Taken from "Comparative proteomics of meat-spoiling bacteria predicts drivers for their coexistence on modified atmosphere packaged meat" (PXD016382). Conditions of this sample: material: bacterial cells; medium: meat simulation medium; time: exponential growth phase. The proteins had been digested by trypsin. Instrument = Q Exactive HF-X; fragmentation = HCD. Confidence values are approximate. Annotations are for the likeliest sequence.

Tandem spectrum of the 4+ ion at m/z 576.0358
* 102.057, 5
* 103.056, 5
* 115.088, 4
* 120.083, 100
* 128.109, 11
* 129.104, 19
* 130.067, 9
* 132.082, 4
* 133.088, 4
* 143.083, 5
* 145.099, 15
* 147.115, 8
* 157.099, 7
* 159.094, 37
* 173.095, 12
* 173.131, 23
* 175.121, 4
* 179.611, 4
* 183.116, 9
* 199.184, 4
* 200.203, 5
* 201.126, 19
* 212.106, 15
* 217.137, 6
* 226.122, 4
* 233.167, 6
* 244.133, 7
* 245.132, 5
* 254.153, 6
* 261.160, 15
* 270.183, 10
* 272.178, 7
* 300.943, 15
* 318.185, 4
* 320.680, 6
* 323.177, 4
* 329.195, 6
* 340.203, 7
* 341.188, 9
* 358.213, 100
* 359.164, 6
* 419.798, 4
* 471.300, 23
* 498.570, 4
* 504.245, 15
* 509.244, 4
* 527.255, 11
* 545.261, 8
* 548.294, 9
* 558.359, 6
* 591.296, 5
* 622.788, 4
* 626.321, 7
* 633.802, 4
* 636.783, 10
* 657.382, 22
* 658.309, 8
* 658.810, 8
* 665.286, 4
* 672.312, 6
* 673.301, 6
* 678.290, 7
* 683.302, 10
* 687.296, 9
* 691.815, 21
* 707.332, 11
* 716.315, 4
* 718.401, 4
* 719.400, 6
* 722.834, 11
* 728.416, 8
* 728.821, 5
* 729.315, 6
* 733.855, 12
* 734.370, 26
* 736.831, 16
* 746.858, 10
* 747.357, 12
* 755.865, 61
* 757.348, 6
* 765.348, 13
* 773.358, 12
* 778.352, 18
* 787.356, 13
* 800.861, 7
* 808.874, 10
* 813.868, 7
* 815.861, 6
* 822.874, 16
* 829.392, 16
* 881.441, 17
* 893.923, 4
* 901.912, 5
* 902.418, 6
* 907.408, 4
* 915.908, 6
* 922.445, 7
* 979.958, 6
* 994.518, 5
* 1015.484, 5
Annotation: {"147.115": "y1", "261.160": "y2", "358.213": "y3", "179.611": "y3++", "471.300": "y4", "657.382": "y5", "329.195": "y5++", "728.416": "y6", "633.802": "y11++", "707.332": "y12++", "755.865": "y13++", "829.392": "y14++", "922.445": "y16++", "979.958": "y17++", "1015.484": "y18++", "201.126": "b2", "545.261": "b6", "129.104": "y1-H2O", "244.133": "y2-NH3", "340.203": "y3-H2O", "341.188": "y3-NH3", "320.680": "y5-NH3++", "746.858": "y13-H2O++", "747.357": "y13-NH3++", "183.116": "b2-H2O", "254.153": "b3-H2O", "527.255": "b6-H2O", "626.321": "b7-H2O", "173.131": "a2", "115.088": "internal AA-CO", "143.083": "internal AA", "145.099": "internal TA-CO", "173.095": "internal TA", "212.106": "internal PN", "217.137": "internal FP-CO", "245.132": "internal FP", "359.164": "internal TAAD", "120.083": "immonium F", "159.094": "immonium W"}
Putative IDs:
  VTAADSVFPFAQAETAWLPNK, carrying a calcium ion in place of two protons (+37.947 Da) at an undetermined site (0.90)
Protein match: Alpha-ketoacid dehydrogenase subunit beta (pdhB, A0A1D2LSI4)
Location: 292-312
Protein's organism: Brochothrix thermosphacta